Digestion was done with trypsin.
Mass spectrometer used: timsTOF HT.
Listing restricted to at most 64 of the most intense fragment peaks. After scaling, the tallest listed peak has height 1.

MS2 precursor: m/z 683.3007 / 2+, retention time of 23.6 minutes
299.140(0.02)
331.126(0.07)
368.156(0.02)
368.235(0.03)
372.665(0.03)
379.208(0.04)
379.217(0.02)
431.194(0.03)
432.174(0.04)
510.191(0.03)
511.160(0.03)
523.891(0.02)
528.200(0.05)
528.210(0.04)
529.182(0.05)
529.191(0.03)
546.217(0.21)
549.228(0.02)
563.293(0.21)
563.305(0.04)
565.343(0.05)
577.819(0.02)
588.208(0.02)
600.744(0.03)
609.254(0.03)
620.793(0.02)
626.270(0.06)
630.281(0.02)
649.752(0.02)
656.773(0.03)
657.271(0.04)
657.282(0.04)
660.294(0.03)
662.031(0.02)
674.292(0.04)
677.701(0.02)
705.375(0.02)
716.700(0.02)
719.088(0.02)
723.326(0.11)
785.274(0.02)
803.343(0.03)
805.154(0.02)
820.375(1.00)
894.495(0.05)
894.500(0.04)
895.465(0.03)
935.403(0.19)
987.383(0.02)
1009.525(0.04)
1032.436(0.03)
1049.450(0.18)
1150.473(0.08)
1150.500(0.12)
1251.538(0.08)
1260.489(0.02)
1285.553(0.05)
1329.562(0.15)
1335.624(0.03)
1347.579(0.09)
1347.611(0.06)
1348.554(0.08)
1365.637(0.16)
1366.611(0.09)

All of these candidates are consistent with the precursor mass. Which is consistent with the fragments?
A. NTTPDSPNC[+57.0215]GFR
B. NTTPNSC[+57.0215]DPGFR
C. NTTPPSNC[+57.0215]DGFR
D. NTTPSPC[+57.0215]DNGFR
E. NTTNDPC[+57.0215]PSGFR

Choice E (NTTNDPC[+57.0215]PSGFR).

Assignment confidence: confident
Matched peaks:
ion	m/z
y7	820.375
y5	563.293
b5	546.217
y8	935.403
y9	1049.450
y10	1150.500
y6	723.326
y11	1251.538
int(TND)	331.126
y11++	626.270
b5-H2O	528.210
parent-H2O++	674.292
y3	379.208
int(TTND)	432.174
b4	431.194
y9-NH3	1032.436
y7-NH3	803.343
b5-NH3	529.191
b7-H2O	785.274
b3-H2O	299.140
b9	987.383